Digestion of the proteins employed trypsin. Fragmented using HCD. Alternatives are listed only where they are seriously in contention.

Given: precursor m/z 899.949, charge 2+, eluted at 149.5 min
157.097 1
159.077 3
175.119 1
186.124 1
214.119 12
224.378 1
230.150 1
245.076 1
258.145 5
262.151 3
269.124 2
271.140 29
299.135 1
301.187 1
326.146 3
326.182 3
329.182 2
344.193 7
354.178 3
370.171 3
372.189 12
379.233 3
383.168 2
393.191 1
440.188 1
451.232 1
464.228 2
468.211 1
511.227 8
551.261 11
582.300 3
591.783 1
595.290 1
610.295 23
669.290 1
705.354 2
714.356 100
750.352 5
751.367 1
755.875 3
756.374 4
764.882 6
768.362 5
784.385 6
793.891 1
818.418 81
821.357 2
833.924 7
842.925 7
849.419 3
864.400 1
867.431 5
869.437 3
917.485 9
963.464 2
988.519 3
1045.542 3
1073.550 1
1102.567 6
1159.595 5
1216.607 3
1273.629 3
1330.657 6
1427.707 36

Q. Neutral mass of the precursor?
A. The expression (m/z − 1.00728) × 2 evaluates to 1797.883 Da.

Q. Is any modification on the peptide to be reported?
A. Yes (carbamylation on the N-terminus).

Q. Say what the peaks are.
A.
  157.097 VG internal
  159.077 GT internal
  175.119 y1+
  186.124 a2+
  214.119 b2+
  258.145 VGT internal
  262.151 y2+
  269.124 PGGG internal
  271.140 b3+
  326.146 PGGGG internal
  329.182 GISA internal
  344.193 a4+
  354.178 b4-H2O+
  372.189 b4+
  383.168 PGGGGG internal
  393.191 y3+
  451.232 b5-H2O+
  464.228 y4+
  551.261 y5+
  705.354 y17-H2O++
  714.356 y17++
  755.875 y18-H2O++
  756.374 y18-NH3++
  764.882 y18++
  784.385 y19-H2O++
  818.418 y8+
  833.924 y20-H2O++
  842.925 y20++
  864.400 b12-H2O+
  917.485 y9+
  963.464 b13-H2O+
  988.519 y10+
  1045.542 y11+
  1102.567 y12+
  1159.595 y13+
  1216.607 y14+
  1273.629 y15+
  1330.657 y16+
  1427.707 y17+

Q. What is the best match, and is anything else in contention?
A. (+43.01)-AVGTPGGGGGGAVPGISAMSR 0.99

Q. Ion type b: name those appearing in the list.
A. b2, b3 and b4.

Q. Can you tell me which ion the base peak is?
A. Identity of m/z 714.356: y17++ - the last 17 residues (PGGGGGGAVPGISAMSR), charge 2+.

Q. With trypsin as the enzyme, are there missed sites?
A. Zero.